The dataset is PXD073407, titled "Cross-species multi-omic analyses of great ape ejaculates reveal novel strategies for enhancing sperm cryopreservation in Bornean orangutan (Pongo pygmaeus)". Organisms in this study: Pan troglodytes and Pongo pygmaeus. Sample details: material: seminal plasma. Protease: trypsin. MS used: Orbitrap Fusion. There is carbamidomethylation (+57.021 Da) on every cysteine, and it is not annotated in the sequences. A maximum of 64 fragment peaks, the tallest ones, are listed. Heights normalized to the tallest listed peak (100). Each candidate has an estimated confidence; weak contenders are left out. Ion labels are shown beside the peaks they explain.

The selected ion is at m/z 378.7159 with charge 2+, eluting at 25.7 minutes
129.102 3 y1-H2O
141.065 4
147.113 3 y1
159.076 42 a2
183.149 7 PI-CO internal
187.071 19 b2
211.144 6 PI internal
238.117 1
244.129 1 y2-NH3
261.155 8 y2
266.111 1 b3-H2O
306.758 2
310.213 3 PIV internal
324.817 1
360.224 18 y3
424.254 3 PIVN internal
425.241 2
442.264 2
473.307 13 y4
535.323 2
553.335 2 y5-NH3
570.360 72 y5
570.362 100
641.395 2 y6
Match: DAPIVNK (confidence 99%)
Theoretical neutral mass: 755.4178 Da
Mass error: -0.7 ppm
Explained intensity: 64%
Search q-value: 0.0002
Precursor neutral mass: 755.417 Da
Order not shown by the fragments: none